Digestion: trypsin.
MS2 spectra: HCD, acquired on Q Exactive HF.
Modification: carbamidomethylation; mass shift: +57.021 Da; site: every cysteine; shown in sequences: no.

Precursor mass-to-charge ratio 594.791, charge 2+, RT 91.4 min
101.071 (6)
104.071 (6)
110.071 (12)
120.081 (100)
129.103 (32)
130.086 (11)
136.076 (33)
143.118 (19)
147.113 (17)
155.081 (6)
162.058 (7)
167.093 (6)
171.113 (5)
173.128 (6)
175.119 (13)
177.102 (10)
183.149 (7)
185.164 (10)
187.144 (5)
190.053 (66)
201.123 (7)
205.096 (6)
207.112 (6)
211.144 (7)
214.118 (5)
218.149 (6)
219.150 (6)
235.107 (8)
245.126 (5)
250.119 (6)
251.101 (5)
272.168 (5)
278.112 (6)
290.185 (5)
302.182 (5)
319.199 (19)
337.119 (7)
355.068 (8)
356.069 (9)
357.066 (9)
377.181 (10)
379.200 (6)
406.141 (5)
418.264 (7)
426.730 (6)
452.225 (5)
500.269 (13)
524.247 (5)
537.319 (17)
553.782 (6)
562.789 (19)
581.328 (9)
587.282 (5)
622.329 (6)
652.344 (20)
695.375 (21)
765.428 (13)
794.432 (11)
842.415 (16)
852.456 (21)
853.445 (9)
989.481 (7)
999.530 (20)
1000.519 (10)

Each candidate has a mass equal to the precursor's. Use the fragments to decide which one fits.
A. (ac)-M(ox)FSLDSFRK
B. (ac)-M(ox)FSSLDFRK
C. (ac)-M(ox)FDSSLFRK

Option A, (ac)-M(ox)FSLDSFRK. Series b and y, matched ions: 10 for A, 8 for B and 7 for C.

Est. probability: 99%
Fragment assignments: 120.081 = immonium F | 129.103 = y1-H2O | 130.086 = y1-NH3 | 147.113 = y1 | 162.058 = a1 | 173.128 = int(SL-CO) | 190.053 = b1 | 201.123 = int(SL) | 207.112 = int(FS-CO) | 235.107 = int(FS) | 337.119 = b2 | 406.141 = b3-H2O | 426.730 = y7++ | 500.269 = y8++ | 537.319 = y4 | 562.789 = parent-CH4SO++ | 652.344 = y5 | 765.428 = y6 | 852.456 = y7 | 999.530 = y8
Probably mixed in: VAGHSLGYGFVNYVTAK/3 at m/z 594.98, with 171.113 = b2 | 218.149 = y2 | 319.199 = y3 | 418.264 = y4 | 452.225 = b5 | 581.328 = y5 | 622.329 = b7 | 695.375 = y6 | 842.415 = b9 | 989.481 = b10